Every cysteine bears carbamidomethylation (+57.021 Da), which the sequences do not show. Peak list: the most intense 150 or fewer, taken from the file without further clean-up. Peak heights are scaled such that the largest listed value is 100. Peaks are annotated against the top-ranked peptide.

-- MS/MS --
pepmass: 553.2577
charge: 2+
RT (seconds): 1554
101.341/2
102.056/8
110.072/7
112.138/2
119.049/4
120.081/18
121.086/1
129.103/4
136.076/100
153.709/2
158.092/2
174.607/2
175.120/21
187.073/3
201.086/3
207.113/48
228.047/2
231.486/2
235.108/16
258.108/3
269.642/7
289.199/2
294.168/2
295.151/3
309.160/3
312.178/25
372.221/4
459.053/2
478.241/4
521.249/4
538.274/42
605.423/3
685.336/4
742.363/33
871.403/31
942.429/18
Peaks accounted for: y1 175.120 | y2 312.178 | y4 538.274 | y4^2+ 269.642 | y5 685.336 | y6 742.363 | y7 871.403 | y8 942.429 | b2 235.108 | y1-17 158.092 | y2-18 294.168 | y2-17 295.151 | y4-17 521.249 | a2 207.113 | internal EG 187.073 | internal AE 201.086 | internal AEG 258.108 | imm E 102.056 | imm H 110.072 | imm F 120.081 | imm Y 136.076 | imm F iso1 121.086
Possible peptides:
1. YAEGFPEHR [confident]
Mods: none
Monoisotopic mass: 1104.4989 Da
Mass error: +1.8 ppm
Matched intensity: 92%
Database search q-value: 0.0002
Protein match: Serine hydroxymethyltransferase (glyA, S6A353)
Position in protein: 77-85

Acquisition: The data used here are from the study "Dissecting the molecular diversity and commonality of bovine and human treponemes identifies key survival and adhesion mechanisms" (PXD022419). Conditions of this sample: organism: Treponema pedis; material: cell pellet. Proteins were cut into peptides with trypsin. Spectra were acquired on Q Exactive.